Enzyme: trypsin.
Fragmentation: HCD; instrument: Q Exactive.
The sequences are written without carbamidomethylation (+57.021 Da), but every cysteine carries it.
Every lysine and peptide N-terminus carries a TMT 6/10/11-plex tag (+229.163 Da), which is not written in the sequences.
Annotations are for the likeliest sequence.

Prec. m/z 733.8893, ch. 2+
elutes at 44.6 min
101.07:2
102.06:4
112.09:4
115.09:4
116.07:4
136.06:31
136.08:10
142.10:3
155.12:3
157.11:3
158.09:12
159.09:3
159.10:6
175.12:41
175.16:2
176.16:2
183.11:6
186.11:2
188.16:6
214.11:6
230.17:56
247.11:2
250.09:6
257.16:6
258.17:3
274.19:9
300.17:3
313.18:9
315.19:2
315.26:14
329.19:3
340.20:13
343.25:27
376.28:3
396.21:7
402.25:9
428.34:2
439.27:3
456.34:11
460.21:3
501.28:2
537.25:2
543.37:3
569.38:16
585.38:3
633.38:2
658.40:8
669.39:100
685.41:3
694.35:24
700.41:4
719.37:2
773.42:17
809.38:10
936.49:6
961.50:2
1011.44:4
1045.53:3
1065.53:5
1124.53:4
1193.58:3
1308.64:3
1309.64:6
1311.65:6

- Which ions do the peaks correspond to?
  175.12 -> y1 +R, 274.19 -> y2 +V, 402.25 -> y3 +Q, 694.35 -> y5 +YE, 809.38 -> y6 +D, 1011.44 -> y8 +SD, 1124.53 -> y9 +L, 343.25 -> b1 +L, 456.34 -> b2 +L, 543.37 -> b3 +S, 658.40 -> b4 +D, 773.42 -> b5 +D, 936.49 -> b6 +Y, 1065.53 -> b7 +E, 1193.58 -> b8 +Q, 157.11 -> y1-H2O, 158.09 -> y1-NH3, 257.16 -> y2-NH3, 315.26 -> a1, 428.34 -> a2, 101.07 -> Imm-Q, 102.06 -> Imm-E, 112.09 -> Imm-R-NH3, 136.08 -> Imm-Y, 230.17 -> whole tag

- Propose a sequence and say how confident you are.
  LLSDDYEQVR
Estimated confidence: 0.99
Other candidates: none close

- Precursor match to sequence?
  We calculate m/z 733.8881, so the error is +1.7 ppm.